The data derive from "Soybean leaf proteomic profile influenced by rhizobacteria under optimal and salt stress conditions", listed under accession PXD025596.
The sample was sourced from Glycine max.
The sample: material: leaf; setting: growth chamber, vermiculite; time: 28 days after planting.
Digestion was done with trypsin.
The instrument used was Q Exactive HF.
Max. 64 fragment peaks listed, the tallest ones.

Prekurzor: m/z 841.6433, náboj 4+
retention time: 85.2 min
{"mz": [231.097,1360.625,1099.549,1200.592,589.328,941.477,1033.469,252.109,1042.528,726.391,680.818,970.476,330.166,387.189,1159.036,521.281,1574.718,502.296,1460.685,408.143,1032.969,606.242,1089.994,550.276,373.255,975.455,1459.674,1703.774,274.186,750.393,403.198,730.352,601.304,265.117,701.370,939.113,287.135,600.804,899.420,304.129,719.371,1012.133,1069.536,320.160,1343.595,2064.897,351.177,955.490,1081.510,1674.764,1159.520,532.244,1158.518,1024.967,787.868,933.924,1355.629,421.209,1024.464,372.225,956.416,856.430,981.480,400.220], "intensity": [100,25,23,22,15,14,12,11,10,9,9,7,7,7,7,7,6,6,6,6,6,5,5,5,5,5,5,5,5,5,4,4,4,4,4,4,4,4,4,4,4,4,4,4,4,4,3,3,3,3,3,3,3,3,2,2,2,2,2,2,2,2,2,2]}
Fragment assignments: 231.097: b2, 252.109: int(HN), 265.117: int(YT), 274.186: y2, 287.135: int(TQG), 320.160: int(VGY), 330.166: b3, 351.177: int(VHN), 373.255: y3, 387.189: b4, 400.220: int(TQGL), 408.143: int(YED), 421.209: int(VGYT), 502.296: y4, 532.244: b5-H2O, 550.276: y10^2, 589.328: y5, 600.804: y11^2, 601.304: y11^2+i, 606.242: int(PTYED), 680.818: y12^2, 726.391: y6, 730.352: y13^2, 787.868: y14^2, 933.924: y16^2, 941.477: y8, 1012.133: y27^3, 1024.464: y18-NH3^2, 1024.967: y18-NH3^2+i, 1032.969: y18^2, 1033.469: y18^2+i, 1042.528: y9, 1089.994: y19^2, 1099.549: y10, 1158.518: y20^2, 1200.592: y11, 1343.595: y12-NH3, 1360.625: y12, 1459.674: y13, 1460.685: y13+i, 1574.718: y14, 1703.774: y15, 2064.897: y18
Match: TEVGYTQGLVHNPTYEDVC(+57.02)TGTTNHSEVVR (confident, 99%)
Modified residues: carbamidomethylation on C19
Elemental formula: C142H219N41O52S
Calculated monoisotopic mass: 3362.5473 Da
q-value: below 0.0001
Order not shown by the fragments: T1-E2, Y5-V10, P13-T14, T23-N24, V29-R30